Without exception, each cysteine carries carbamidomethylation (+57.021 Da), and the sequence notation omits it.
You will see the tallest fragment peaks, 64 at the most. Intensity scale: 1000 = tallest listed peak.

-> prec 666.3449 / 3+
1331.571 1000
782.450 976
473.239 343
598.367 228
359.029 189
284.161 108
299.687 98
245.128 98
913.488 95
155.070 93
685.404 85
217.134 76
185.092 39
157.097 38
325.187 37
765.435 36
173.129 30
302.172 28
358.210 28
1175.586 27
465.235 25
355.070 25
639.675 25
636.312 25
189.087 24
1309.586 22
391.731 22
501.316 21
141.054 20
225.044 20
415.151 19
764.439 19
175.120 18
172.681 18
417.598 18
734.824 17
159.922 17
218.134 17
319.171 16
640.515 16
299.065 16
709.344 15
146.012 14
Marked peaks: y1 = 175.120, y4 = 501.316, y5 = 598.367, y5^2 = 299.687, y6 = 685.404, y7 = 782.450, y7^2 = 391.731, y8 = 913.488, y10 = 1175.586, b2 = 189.087, b3 = 302.172, b4 = 465.235, b6 = 709.344, y7-H2O = 764.439, y7-NH3 = 765.435, b3-H2O = 284.161, int. PS-CO = 157.097, int. PS = 185.092, int. PF-CO = 217.134, int. PF = 245.128, int. PQV = 325.187, int. PFL = 358.210, int. PFLD = 473.239
Best candidate: TSIYPFLDFMPSPQVVR
Reliability: very strong
Modifications: none
Calculated mass: 1996.0128 Da
Precursor mass error: +0.0 ppm
Matched intensity: 61%
Bonds covered: 11 of 16
Organism: Homo sapiens
Precursor neutral mass: 1996.013 Da
Residues whose order the peaks leave open: T1-S2, P5-F6, D8-F9, Q14-V16

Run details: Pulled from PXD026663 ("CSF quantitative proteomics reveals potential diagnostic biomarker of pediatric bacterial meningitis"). Organism: Homo sapiens. Recorded for this sample: material: cerebrospinal fluid. Proteolysis was carried out with trypsin. Data were collected on Q Exactive. The peak lists were processed by MaxQuant, which moves fragments of known charge to their 1+ m/z.